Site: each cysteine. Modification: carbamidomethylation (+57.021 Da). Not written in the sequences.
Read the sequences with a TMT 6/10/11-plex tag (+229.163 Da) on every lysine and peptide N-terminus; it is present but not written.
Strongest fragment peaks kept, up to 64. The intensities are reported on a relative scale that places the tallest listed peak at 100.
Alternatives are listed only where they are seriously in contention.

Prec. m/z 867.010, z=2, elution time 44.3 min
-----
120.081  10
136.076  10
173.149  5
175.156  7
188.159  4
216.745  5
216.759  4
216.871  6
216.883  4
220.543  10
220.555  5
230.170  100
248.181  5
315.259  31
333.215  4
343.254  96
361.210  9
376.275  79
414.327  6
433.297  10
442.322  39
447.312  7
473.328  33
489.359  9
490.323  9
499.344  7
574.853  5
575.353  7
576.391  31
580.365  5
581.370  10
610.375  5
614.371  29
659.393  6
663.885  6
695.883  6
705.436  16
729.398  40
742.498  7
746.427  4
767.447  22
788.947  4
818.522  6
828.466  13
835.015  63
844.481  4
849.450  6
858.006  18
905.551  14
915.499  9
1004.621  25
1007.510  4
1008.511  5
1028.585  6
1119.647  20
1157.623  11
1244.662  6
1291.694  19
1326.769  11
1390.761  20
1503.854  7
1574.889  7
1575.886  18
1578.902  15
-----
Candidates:
  LVGDDVSIESIK, probability 0.99
Elemental formula: C71[13C]8H135N15[15N]2O25
Theoretical neutral mass: 1732.0024 Da
Observed mass: 1732.005 Da
Interpreted peaks:
230.170 → intact tag
315.259 → a(1)
343.254 → b(1)
376.275 → y(1)
414.327 → a(2)
442.322 → b(2)
489.359 → y(2)
499.344 → b(3)
576.391 → y(3)
614.371 → b(4)
695.883 → y(11)^2
705.436 → y(4)
729.398 → b(5)
818.522 → y(5)
828.466 → b(6)
858.006 → parent-18^2
905.551 → y(6)
915.499 → b(7)
1004.621 → y(7)
1028.585 → b(8)
1119.647 → y(8)
1157.623 → b(9)
1244.662 → b(10)
1291.694 → y(10)
1390.761 → y(11)

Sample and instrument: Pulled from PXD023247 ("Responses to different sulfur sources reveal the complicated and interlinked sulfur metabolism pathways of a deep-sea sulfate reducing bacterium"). Organism(s): Oceanidesulfovibrio marinus. Digested with trypsin. The fragmentation method was HCD, and the measurements were made on Q Exactive Plus.